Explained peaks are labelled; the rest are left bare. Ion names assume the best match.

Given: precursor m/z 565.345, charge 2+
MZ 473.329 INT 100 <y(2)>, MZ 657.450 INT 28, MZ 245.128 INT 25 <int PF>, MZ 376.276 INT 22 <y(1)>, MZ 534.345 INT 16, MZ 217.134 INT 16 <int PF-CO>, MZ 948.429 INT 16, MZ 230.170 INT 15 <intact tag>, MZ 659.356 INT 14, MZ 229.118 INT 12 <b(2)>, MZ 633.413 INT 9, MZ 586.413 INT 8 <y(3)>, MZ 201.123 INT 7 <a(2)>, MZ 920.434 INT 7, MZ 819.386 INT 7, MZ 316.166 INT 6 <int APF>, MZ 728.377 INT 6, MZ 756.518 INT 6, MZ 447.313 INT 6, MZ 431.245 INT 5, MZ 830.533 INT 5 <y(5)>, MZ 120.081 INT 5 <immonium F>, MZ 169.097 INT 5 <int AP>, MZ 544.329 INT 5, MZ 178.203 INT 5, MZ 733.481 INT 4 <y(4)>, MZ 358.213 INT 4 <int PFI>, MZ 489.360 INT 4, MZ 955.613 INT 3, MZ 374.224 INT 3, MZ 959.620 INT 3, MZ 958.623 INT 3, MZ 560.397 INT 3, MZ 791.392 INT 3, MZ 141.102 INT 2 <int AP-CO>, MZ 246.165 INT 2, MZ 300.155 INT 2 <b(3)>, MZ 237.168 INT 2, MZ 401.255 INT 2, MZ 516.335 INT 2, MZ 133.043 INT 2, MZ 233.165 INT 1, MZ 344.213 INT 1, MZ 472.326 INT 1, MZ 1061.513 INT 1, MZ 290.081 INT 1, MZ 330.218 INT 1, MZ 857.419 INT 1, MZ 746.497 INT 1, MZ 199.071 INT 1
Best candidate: VEAPFIPK[TMT6plex] - 99%
PTMs: a TMT 6/10/11-plex tag on K8
Explained intensity: 59%
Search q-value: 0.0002
Order taken from the database: V1-E2

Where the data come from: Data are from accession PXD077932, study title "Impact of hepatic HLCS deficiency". The sample was sourced from Mus musculus. Sample conditions: run type: fraction series; material: liver; genotype: Hlcs floxed; time: 24 h fasted; tmt mix: eGFP-injected control and iCre-injected Hlcs liver knockout; fraction: 14. Proteins were subjected to digestion with trypsin. Spectra were recorded on Orbitrap Fusion Lumos using HCD fragmentation.